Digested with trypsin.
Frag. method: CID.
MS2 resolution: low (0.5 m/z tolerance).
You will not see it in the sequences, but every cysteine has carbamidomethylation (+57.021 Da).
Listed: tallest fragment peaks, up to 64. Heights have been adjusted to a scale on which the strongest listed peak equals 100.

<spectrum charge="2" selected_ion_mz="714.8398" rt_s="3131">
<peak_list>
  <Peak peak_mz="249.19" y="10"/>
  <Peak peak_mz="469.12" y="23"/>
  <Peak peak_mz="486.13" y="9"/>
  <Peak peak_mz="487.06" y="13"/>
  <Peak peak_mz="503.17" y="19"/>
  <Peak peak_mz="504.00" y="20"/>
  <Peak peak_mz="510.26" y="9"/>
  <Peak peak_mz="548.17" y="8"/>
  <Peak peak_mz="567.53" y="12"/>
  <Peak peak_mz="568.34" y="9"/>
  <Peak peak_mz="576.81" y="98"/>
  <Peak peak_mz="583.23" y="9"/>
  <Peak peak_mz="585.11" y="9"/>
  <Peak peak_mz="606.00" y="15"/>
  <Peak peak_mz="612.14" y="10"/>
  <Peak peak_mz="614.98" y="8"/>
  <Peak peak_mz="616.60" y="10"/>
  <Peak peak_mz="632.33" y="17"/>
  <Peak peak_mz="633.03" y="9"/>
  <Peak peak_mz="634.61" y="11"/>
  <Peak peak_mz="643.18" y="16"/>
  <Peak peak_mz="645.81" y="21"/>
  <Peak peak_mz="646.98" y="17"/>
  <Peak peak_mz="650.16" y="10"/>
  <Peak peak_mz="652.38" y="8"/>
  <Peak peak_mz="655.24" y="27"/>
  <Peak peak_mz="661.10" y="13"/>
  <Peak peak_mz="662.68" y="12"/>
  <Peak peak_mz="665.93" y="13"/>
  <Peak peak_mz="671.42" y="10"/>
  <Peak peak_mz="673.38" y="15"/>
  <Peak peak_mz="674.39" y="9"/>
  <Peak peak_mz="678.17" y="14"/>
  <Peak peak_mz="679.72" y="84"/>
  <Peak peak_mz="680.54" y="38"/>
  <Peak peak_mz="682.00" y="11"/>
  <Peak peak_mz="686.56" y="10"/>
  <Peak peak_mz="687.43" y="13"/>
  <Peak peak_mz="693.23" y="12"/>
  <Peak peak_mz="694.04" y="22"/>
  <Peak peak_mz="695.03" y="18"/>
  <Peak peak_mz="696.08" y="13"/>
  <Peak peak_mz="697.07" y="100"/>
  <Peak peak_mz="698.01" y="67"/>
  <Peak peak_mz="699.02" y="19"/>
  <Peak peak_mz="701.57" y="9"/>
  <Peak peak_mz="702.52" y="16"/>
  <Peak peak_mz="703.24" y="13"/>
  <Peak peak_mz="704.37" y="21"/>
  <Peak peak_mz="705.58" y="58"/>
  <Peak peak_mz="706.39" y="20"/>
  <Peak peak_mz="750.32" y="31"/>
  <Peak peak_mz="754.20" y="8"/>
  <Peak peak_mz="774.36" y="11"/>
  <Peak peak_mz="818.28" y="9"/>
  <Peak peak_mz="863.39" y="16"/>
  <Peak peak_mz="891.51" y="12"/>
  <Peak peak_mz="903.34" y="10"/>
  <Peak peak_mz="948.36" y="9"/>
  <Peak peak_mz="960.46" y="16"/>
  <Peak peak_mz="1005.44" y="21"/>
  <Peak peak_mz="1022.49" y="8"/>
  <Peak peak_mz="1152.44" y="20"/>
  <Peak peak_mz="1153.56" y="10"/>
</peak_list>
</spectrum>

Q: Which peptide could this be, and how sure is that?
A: YIFGGHVADYMR (confidence 99%)

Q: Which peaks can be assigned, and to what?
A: 249.19 a2, 469.12 y3, 503.17 y9++, 510.26 a5, 576.81 y10++, 655.24 y5, 705.58 p-H2O++, 754.20 y6, 774.36 b7, 891.51 y7, 948.36 y8, 960.46 b9, 1005.44 y9, 1152.44 y10, 1153.56 y10 isotope